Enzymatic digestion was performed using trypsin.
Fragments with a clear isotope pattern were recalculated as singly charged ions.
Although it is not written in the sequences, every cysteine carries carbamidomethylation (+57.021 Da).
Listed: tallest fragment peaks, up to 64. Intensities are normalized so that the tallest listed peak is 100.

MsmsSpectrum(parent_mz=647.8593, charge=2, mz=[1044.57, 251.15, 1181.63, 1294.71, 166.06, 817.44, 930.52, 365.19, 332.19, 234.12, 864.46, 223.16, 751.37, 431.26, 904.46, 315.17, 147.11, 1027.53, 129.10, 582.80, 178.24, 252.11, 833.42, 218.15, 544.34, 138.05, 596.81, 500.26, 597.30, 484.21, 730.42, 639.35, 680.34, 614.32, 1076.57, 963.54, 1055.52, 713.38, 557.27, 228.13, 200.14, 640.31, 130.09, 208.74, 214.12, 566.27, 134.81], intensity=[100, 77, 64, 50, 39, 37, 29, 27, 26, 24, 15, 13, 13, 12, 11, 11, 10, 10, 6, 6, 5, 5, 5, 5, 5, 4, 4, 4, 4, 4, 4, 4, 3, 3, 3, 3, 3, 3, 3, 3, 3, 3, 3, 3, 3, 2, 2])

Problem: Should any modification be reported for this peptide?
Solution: No, none.

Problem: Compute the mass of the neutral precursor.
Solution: Subtract 1.00728 from the m/z and multiply the result by 2: 1293.704 Da.

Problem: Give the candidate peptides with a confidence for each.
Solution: IHNLSDALVNAK [high]; IHNISDALVNAK [very low]
Leucine and isoleucine cannot be told apart here.

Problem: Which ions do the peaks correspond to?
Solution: [(147.11, "y1"), (218.15, "y2"), (332.19, "y3"), (431.26, "y4"), (544.34, "y5"), (730.42, "y7"), (817.44, "y8"), (930.52, "y9"), (1044.57, "y10"), (1181.63, "y11"), (251.15, "b2"), (365.19, "b3"), (680.34, "b6"), (751.37, "b7"), (864.46, "b8"), (963.54, "b9"), (129.10, "y1-H2O"), (130.09, "y1-NH3"), (200.14, "y2-H2O"), (315.17, "y3-NH3"), (713.38, "y7-NH3"), (1027.53, "y10-NH3"), (582.80, "y11-NH3++"), (223.16, "a2"), (639.35, "prec-NH3++"), (1294.71, "prec"), (214.12, "VN internal"), (228.13, "NL internal"), (252.11, "HN internal")]

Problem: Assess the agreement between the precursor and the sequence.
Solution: Since the calculated m/z is 647.8593, the error works out to 0.0 ppm.

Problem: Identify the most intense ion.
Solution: m/z 1044.57, ion y10, the last 10 residues (NLSDALVNAK), charge 1+.

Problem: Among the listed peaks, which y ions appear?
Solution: y1, y2, y3, y4, y5, y7, y8, y9, y10 and y11.

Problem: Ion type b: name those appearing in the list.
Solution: b2, b3, b6, b7, b8 and b9.